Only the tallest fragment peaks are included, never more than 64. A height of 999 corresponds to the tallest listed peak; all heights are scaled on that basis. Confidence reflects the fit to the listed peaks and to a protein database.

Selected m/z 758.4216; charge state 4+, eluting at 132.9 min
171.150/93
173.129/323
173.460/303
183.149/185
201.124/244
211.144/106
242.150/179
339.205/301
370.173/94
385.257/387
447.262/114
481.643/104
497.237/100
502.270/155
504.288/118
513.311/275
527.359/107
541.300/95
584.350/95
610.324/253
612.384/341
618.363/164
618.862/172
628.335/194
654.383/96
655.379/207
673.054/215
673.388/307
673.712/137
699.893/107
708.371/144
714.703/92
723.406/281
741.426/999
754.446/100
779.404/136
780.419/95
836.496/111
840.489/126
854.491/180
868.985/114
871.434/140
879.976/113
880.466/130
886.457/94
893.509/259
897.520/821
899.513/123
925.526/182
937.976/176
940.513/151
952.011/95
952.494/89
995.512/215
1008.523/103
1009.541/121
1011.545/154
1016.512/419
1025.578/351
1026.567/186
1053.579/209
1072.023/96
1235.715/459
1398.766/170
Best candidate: SLADQLLIAPANSPLQYPLQGVEVQPLR, 0.99
Calculated monoisotopic mass: 3029.6550 Da | Mass error: +0.8 ppm | Protein's organism: Mus musculus | Observed mass: 3029.657 Da | Residues whose order the peaks leave open: S1-L2, A3-L6, P10-S13, P14-Q16, P18-L19, V22-E23, P26-R28
Interpreted peaks:
171.150/93 unassigned
173.129/323 a(2)
173.460/303 unassigned
183.149/185 int. PL-CO
201.124/244 b(2)
211.144/106 int. PL
242.150/179 int. QL
339.205/301 int. PLQ
370.173/94 int. PANS
385.257/387 y(3)
447.262/114 unassigned
481.643/104 unassigned
497.237/100 b(5)-H2O
502.270/155 int. PLQY
504.288/118 y(9)-H2O++
513.311/275 y(4)
527.359/107 unassigned
541.300/95 unassigned
584.350/95 unassigned
610.324/253 b(6)-H2O
612.384/341 y(5)
618.363/164 y(11)++
618.862/172 y(11)++ 13C
628.335/194 b(6)
654.383/96 unassigned
655.379/207 unassigned
673.054/215 unassigned
673.388/307 unassigned
673.712/137 unassigned
699.893/107 y(12)++
708.371/144 unassigned
714.703/92 unassigned
723.406/281 b(7)-H2O
741.426/999 b(7)
754.446/100 unassigned
779.404/136 unassigned
780.419/95 unassigned
836.496/111 b(8)-H2O
840.489/126 y(7)
854.491/180 b(8)
868.985/114 y(15)++
871.434/140 unassigned
879.976/113 unassigned
880.466/130 unassigned
886.457/94 unassigned
893.509/259 unassigned
897.520/821 y(8)
899.513/123 unassigned
925.526/182 b(9)
937.976/176 unassigned
940.513/151 unassigned
952.011/95 unassigned
952.494/89 unassigned
995.512/215 unassigned
1008.523/103 unassigned
1009.541/121 unassigned
1011.545/154 unassigned
1016.512/419 unassigned
1025.578/351 y(9)
1026.567/186 y(9) 13C
1053.579/209 y(19)++
1072.023/96 unassigned
1235.715/459 y(11)
1398.766/170 y(12)

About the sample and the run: The sample was obtained from Mus musculus. Recorded for this sample: material: placental extracellular vesicles; time: embryonic day 10.5; extract: size exclusion chromatography EVs, gel band. Peptides were produced with trypsin as the protease. Source instrument: Orbitrap Fusion.